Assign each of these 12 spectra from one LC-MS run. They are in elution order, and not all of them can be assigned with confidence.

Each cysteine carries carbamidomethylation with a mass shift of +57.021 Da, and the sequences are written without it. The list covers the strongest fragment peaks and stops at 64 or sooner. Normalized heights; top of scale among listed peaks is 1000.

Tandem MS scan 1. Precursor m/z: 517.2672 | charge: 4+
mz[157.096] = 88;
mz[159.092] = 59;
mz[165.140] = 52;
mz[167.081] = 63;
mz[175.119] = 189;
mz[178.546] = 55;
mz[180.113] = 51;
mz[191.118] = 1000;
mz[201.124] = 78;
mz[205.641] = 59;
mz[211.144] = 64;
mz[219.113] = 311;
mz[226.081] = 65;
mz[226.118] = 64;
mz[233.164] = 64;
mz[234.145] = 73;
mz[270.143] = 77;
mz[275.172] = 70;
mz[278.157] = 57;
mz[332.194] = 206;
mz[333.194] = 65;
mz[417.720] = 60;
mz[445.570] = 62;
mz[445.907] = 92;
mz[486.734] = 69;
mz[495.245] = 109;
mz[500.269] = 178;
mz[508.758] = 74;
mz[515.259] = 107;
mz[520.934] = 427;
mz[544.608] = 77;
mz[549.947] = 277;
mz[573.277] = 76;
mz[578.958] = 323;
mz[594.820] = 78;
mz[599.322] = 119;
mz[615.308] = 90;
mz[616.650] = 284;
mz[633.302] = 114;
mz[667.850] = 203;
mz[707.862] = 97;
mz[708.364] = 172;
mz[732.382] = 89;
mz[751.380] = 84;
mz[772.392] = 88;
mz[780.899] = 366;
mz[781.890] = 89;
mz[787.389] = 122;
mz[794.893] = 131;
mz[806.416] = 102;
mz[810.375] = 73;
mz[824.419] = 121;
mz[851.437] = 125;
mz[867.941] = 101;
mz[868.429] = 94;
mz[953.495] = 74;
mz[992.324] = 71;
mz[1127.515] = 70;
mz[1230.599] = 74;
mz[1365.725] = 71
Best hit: AFLSSPEHVNRPINGN[Deamidated]GKQ, tentative, 50% / AFLSSPEHVNRPIN[Deamidated]GNGKQ, tentative, 45% / AFLSSPEHVN[Deamidated]RPINGNGKQ, speculative, 5%
Annotation, taking the likeliest candidate: 275.172 (y2); 599.322 (y11 2+); 667.850 (y12 2+); 445.570 (y12 3+); 732.382 (y13 2+); 780.899 (y14 2+); 520.934 (y14 3+); 824.419 (y15 2+); 549.947 (y15 3+); 616.650 (y17 3+); 219.113 (b2); 332.194 (b3); 445.907 (b12 3+); 867.941 (b16 2+); 578.958 (b16 3+); 772.392 (y14-NH3 2+); 191.118 (a2); 201.124 (LS internal); 211.144 (PI internal)

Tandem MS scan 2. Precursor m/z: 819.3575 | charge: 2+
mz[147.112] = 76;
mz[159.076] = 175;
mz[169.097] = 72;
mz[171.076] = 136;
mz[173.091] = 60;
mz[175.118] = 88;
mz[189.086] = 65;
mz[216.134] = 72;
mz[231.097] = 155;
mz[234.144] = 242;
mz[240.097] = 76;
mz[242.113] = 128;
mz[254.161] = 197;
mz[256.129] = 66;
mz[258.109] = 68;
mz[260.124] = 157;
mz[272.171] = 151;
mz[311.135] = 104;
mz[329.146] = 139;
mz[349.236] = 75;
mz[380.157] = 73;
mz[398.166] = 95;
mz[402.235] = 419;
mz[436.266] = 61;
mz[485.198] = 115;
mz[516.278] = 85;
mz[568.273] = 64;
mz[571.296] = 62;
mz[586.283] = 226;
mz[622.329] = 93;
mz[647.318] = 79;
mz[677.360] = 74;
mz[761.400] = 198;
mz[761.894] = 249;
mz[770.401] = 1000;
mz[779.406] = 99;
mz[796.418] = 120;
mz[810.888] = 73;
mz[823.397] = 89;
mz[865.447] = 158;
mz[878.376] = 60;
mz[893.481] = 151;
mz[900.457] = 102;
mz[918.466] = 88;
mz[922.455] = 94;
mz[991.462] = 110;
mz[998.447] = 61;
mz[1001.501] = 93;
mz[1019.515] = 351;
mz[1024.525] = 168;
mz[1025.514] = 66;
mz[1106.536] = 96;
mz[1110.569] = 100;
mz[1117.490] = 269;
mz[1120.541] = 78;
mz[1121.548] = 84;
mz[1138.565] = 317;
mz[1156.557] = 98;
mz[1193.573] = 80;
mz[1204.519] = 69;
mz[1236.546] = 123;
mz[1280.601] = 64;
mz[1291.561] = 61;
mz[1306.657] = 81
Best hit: SATSSSPGS[Phospho]PIHSLET, tentative, 50% / SATSSSPGS[Phospho]PLHSLET, tentative, 50%
Annotation, taking the likeliest candidate: 586.283 (y5); 796.418 (y7); 1117.490 (y10); 1204.519 (y11); 1291.561 (y12); 159.076 (b2); 260.124 (b3); 231.097 (y2-H2O); 568.273 (y5-H2O); 865.447 (y8-H3PO4); 922.455 (y9-H3PO4); 1019.515 (y10-H3PO4); 1106.536 (y11-H3PO4); 1193.573 (y12-H3PO4); 1280.601 (y13-H3PO4); 242.113 (b3-H2O); 329.146 (b4-H2O); 677.360 (PIHSLE internal)

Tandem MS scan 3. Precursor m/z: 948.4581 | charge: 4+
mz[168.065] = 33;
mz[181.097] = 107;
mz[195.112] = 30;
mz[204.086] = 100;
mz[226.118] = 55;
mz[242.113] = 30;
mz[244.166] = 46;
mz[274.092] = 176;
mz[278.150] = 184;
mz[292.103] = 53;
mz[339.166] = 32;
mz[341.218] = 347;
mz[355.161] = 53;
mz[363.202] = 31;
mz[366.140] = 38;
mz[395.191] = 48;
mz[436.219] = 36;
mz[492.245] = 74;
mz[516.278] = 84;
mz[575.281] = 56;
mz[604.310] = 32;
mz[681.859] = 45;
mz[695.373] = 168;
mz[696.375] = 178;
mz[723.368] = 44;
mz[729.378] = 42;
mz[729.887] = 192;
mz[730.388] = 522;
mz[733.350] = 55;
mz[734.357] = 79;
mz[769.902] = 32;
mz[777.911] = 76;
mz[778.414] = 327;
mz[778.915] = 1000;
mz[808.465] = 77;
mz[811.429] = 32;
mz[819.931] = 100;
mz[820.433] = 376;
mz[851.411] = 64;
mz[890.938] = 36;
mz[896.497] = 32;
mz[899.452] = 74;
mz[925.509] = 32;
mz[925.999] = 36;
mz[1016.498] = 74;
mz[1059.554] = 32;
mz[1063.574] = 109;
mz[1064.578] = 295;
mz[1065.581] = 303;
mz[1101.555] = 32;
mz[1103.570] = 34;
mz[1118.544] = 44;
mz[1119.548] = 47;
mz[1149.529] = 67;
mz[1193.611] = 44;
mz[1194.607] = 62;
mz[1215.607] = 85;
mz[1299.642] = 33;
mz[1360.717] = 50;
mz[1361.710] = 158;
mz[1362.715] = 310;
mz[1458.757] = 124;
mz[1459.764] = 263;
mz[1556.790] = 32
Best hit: no reliable match

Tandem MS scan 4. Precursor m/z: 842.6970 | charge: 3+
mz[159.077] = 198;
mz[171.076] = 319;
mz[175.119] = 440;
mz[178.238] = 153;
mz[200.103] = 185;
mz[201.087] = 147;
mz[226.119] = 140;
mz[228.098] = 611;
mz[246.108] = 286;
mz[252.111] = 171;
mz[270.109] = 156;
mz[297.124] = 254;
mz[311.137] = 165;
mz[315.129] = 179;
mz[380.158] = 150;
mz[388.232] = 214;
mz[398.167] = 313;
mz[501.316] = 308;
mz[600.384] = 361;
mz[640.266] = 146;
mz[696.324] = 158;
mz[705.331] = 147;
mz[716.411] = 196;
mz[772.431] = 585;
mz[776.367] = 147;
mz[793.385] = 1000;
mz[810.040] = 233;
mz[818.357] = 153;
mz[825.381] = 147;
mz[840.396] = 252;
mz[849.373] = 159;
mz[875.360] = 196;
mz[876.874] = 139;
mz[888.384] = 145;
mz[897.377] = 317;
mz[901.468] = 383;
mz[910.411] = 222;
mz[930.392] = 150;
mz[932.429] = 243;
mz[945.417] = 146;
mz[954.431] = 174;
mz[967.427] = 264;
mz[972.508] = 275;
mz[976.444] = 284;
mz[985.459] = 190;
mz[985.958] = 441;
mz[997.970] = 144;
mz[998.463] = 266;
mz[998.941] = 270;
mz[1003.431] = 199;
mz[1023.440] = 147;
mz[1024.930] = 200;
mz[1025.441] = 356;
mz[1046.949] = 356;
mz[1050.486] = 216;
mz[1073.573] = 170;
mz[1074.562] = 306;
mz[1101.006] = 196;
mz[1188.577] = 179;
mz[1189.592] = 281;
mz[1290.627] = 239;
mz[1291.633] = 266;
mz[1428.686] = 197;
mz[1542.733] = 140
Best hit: SASTESGFHN[Deamidated]HT[Phospho]DTAEGDVLAAAR at M+1, tentative, 55% / SASTESGFHNHT[Phospho]DTAEGDVLAAAR at M+2, speculative, 20% / SASTES[Phospho]GFHNHTDTAEGDVLAAAR at M+2, speculative, 10% / another sequence or form, speculative, 15%
From protein: Amyloid-beta A4 precursor protein-binding family A member 1 (Apba1, B2RUJ5)
Taxon: Mus musculus
Annotation, taking the likeliest candidate: 175.119 (y1); 388.232 (y4); 501.316 (y5); 600.384 (y6); 772.431 (y8); 901.468 (y9); 972.508 (y10); 1073.573 (y11); 1188.577 (y12); 1025.441 (y19 2+); 159.077 (b2); 246.108 (b3); 976.444 (y19-H3PO4 2+); 228.098 (b3-H2O)

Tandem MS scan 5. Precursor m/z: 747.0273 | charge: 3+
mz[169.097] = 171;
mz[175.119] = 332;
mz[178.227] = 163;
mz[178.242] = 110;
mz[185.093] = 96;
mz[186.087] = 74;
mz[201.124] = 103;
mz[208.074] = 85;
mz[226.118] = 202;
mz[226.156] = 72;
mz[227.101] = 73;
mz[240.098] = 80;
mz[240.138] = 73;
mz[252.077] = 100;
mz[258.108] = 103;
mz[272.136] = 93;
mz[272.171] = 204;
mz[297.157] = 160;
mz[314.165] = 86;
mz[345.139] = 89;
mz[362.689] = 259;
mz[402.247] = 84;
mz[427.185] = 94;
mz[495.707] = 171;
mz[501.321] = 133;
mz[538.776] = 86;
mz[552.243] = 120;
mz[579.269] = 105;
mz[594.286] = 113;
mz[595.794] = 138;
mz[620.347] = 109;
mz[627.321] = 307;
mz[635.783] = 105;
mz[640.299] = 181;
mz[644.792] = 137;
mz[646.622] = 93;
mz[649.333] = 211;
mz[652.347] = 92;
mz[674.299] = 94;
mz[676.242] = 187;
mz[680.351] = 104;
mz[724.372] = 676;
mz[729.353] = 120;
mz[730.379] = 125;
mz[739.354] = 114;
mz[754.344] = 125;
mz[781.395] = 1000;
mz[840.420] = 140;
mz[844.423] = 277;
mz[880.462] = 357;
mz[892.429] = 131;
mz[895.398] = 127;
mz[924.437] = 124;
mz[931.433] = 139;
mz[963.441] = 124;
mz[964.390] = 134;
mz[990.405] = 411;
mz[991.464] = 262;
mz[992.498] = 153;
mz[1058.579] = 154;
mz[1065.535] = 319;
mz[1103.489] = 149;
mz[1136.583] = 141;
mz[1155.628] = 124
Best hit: RN[Deamidated]GS[Phospho]PTPAGALAGGAVGPPGGPGSR, good, 90%
Precursor error: +2.6 ppm
From protein: Protein FAM117B (Fam117b, Q3U3E2)
Taxon: Mus musculus
Annotation: 175.119 (y1); 627.321 (y7); 314.165 (y7 2+); 724.372 (y8); 362.689 (y8 2+); 781.395 (y9); 880.462 (y10); 1065.535 (y13); 1136.583 (y14); 272.136 (b2); 990.405 (b10); 495.707 (b10 2+); 1103.489 (b11); 552.243 (b11 2+); 644.792 (b14 2+); 652.347 (y16-NH3 2+); 680.351 (y17-H2O 2+); 676.242 (b6-H2O); 892.429 (b10-H3PO4); 538.776 (b12-H3PO4 2+); 595.794 (b14-H3PO4 2+); 635.783 (b14-H2O 2+); 169.097 (PA internal); 186.087 (AGG internal); 226.118 (PAG internal); 297.157 (PAGA internal)

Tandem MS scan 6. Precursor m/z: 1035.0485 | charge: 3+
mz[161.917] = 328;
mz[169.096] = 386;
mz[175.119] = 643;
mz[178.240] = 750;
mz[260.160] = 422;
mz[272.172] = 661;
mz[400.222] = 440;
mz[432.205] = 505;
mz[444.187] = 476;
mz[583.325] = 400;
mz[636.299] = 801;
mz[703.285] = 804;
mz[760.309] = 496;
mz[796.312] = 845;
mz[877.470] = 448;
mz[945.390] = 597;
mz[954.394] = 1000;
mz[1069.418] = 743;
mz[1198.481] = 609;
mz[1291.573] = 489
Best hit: DGDRVCGPSS[Phospho]SFGEEDEEDSACGFCPR at M+1, speculative, 30% / DGDRVCGPS[Phospho]SSFGEEDEEDSACGFCPR at M+1, speculative, 30% / DGDRVCGPSSS[Phospho]FGEEDEEDSACGFCPR at M+1, speculative, 30%
From protein: DDHD domain containing 1 (Ddhd1, F8WIJ5)
Taxon: Mus musculus
Annotation, taking the likeliest candidate: 175.119 (y1); 272.172 (y2); 432.205 (y3); 636.299 (y5); 796.312 (y6); 954.394 (y8); 1069.418 (y9); 1198.481 (y10); 444.187 (b4); 703.285 (b6); 760.309 (b7)

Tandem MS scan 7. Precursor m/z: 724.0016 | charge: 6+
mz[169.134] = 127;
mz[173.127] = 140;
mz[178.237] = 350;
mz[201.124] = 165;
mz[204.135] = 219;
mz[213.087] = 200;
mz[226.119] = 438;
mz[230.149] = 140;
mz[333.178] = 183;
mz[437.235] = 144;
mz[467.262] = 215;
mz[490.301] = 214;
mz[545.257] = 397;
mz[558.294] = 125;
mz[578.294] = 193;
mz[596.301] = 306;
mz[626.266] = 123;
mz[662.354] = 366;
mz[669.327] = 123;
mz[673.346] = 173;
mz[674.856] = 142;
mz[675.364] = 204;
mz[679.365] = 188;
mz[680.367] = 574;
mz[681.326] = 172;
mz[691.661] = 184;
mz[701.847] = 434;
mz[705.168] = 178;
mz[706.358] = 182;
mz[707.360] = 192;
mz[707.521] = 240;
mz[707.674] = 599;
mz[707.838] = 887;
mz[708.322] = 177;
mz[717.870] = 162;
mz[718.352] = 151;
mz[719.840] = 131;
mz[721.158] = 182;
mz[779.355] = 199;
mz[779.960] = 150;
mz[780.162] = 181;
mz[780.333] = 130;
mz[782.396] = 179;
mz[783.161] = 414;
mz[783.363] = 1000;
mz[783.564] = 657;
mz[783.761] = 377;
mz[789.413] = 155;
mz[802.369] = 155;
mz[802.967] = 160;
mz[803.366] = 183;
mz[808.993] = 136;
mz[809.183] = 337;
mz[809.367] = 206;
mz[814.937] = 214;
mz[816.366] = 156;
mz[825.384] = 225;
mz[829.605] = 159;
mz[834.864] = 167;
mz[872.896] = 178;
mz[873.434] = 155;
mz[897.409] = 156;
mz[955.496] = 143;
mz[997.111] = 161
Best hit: VTKPDLVHQEAVDKEESY[Phospho]ESSGEHESLTMESLKPDEGK at M+1, tentative, 40% / another sequence or form, tentative, 60%
Annotation: 204.135 (y2); 333.178 (y3); 545.257 (y5); 673.346 (y6); 437.235 (y8 2+); 717.870 (y13 2+); 782.396 (y14 2+); 201.124 (b2); 173.127 (a2)

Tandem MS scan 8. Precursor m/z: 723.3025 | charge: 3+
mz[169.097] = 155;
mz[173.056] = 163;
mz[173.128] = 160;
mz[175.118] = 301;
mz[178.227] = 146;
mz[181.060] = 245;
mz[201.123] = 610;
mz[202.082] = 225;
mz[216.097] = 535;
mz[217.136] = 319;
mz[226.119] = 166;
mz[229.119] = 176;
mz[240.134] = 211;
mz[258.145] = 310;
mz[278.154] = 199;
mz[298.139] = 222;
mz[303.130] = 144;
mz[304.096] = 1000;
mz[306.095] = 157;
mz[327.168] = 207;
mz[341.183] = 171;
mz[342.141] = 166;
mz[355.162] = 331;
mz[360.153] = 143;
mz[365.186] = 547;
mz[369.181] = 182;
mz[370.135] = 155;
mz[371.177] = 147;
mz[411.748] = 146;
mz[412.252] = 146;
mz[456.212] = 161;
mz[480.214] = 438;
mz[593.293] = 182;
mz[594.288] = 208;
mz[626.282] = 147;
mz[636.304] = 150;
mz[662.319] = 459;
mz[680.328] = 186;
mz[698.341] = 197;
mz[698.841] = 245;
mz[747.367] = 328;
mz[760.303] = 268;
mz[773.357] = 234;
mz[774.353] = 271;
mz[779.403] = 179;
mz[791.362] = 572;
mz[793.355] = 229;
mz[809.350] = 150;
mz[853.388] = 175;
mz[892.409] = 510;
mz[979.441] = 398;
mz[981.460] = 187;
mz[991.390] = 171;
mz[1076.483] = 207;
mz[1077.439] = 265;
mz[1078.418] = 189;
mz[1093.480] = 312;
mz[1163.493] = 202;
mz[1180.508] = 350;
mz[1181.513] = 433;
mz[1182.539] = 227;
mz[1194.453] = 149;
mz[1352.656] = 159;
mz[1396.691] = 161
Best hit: GDMISQSGLSNSTES[Phospho]LDSMK at M+1, good, 90% / GDMISQSGLSNST[Phospho]ESLDSMK at M+1, speculative, 5%
From protein: Disks large-associated protein 1 (Dlgap1, Q9D415)
Taxon: Mus musculus
Annotation, taking the likeliest candidate: 278.154 (y2); 365.186 (y3); 480.214 (y4); 593.293 (y5); 760.303 (y6); 173.056 (b2); 304.096 (b3); 662.319 (y6-H3PO4); 791.362 (y7-H3PO4); 892.409 (y8-H3PO4); 979.441 (y9-H3PO4); 1093.480 (y10-H3PO4); 1180.508 (y11-H3PO4); 240.134 (SGL-H2O internal); 258.145 (SGL internal); 303.130 (SQS internal); 360.153 (SQSG internal); 1181.513 (y11-H3PO4 iso1)

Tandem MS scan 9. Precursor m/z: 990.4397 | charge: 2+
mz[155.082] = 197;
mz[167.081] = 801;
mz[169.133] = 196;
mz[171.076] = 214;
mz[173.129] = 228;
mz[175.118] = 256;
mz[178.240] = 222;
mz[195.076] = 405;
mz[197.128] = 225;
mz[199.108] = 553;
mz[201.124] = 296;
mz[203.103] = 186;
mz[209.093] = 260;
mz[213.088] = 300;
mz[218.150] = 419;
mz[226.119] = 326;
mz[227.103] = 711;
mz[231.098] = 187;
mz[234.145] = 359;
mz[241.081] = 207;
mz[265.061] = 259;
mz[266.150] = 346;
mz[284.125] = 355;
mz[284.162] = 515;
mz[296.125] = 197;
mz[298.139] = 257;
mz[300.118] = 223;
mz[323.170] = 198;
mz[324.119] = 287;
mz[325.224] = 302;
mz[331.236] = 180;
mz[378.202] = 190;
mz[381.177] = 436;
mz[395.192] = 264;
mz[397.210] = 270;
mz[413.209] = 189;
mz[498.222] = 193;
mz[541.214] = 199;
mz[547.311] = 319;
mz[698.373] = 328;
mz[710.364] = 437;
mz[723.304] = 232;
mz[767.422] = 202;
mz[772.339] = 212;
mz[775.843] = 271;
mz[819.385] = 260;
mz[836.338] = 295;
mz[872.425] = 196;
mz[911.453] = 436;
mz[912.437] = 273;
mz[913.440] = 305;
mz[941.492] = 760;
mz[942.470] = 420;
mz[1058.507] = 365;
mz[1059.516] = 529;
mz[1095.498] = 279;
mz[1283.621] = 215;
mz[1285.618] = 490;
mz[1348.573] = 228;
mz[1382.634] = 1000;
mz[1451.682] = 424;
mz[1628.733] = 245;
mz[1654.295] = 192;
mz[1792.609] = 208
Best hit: LST[Phospho]EPSPEFSNYSEIAK at M+1, tentative, 50% / LSTEPS[Phospho]PEFSNYSEIAK at M+1, speculative, 35% / LS[Phospho]TEPSPEFSNYSEIAK at M+1, speculative, 15%
From protein: Reticulon-4 (Rtn4, Q99P72)
Taxon: Mus musculus
Annotation, taking the likeliest candidate: 218.150 (y2); 331.236 (y3); 547.311 (y5); 710.364 (y6); 911.453 (y8); 1058.507 (y9); 201.124 (b2); 1451.682 (y13-NH3); 284.162 (b3-H3PO4); 413.209 (b4-H3PO4); 173.129 (a2); 1059.516 (y9 iso1)

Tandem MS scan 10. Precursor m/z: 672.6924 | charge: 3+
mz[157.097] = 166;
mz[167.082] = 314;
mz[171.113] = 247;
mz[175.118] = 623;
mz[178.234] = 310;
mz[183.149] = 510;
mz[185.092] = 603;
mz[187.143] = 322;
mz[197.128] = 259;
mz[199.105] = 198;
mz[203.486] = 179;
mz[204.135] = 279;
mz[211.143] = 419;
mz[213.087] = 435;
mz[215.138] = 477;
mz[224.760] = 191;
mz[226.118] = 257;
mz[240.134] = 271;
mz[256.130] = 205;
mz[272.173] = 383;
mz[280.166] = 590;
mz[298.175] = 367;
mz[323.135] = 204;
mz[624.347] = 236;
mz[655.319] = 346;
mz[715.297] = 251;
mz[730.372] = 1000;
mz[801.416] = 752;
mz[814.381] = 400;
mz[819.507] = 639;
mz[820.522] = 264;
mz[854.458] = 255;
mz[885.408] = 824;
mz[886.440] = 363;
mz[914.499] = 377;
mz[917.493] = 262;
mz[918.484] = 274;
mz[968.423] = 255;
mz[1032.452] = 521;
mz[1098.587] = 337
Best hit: VKAQS[Phospho]LPLPSLAGPDASVGK at M+1, good, 90%
From protein: Spectrin beta chain (Sptb, Q3UGX2)
Taxon: Mus musculus
Annotation: 204.135 (y2); 730.372 (y8); 801.416 (y9); 914.499 (y10); 1098.587 (y12); 917.493 (b8); 211.143 (b2-NH3); 819.507 (b8-H3PO4); 226.118 (AGP internal); 280.166 (LPS-H2O internal); 298.175 (LPS internal)

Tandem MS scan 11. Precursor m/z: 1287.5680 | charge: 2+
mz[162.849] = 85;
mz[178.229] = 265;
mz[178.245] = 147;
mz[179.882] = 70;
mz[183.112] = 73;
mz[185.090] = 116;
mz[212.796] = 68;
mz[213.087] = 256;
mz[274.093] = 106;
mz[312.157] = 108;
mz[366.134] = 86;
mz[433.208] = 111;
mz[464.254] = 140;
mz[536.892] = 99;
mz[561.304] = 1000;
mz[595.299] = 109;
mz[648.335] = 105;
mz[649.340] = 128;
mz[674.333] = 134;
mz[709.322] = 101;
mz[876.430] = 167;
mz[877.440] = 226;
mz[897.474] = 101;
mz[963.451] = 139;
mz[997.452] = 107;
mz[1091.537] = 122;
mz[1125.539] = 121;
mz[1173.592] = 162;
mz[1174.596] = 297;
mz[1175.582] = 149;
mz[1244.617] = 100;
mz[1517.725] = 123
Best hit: YAYFNGCSS[Phospho]PTAPLSPMSPPGYK at M+2, fair, 65% / YAYFNGCS[Phospho]SPTAPLSPMSPPGYK at M+2, speculative, 15% / YAYFNGCSSPT[Phospho]APLSPMSPPGYK at M+2, speculative, 5% / another sequence or form, speculative, 15%
From protein: Gap junction alpha-1 protein (Gja1, P23242)
Taxon: Mus musculus
Annotation, taking the likeliest candidate: 464.254 (y4); 561.304 (y5); 648.335 (y6); 876.430 (y8); 963.451 (y9); 1173.592 (y11); 1244.617 (y12); 649.340 (y6 iso1); 877.440 (y8 iso1); 1174.596 (y11 iso1)

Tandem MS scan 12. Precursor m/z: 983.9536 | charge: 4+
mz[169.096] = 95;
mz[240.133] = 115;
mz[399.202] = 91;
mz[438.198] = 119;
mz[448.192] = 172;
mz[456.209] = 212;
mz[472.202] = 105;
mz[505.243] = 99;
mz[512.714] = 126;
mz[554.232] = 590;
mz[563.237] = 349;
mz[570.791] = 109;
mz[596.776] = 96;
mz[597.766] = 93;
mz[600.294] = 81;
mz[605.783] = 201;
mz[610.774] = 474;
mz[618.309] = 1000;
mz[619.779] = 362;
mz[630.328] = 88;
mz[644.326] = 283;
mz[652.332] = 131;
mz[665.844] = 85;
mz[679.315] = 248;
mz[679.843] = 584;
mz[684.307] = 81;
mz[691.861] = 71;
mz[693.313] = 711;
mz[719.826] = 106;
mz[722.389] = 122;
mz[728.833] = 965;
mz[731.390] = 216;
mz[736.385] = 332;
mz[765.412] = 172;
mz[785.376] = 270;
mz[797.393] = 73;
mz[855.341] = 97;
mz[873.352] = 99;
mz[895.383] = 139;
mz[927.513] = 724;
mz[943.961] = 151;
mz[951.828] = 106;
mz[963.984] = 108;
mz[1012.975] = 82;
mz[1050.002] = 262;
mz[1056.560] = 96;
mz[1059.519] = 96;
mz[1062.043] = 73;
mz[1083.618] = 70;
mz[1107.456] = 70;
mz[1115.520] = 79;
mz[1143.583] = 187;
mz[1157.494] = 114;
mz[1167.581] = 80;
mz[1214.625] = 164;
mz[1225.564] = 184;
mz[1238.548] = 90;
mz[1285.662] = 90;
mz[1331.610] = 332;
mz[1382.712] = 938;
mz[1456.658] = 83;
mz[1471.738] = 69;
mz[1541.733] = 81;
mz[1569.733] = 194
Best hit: RLS[Phospho]DSSFVANLPN[Deamidated]GYMPDLQRPESSSSSPASPATER at M+1, tentative, 55% / another sequence or form, tentative, 45%
Annotation: 943.961 (y18 2+); 1050.002 (y20 2+); 1115.520 (y21 2+); 1225.564 (y23 2+); 1331.610 (y25 2+); 873.352 (b7); 1157.494 (b10); 855.341 (b7-H2O); 1059.519 (b10-H3PO4); 1456.658 (b26-H2O 2+)

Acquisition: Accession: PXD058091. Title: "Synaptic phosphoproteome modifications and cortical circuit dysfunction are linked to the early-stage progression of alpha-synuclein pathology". Species of origin: Mus musculus. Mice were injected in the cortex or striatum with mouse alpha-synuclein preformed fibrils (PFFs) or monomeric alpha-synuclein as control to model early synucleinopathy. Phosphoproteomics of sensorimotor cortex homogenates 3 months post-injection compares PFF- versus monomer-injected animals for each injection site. Cortex homogenized in ammonium bicarbonate with inhibitors, acetone precipitated, reduced/alkylated (iodoethanol), barocycler trypsin digestion, C18 desalting, PolyMAC phosphopeptide enrichment; nanoLC C18 160-min gradient, Orbitrap Fusion Lumos DDA HCD. Conditions of this sample: strain: C57; material: sensorimotor cortex homogenate; treatment: alpha-synuclein preformed fibrils; time: 3 months post-injection; extract: phosphopeptide enrichment (PolyMAC). The proteins were cleaved with trypsin. The instrument was Orbitrap Fusion Lumos, and the fragmentation method was HCD.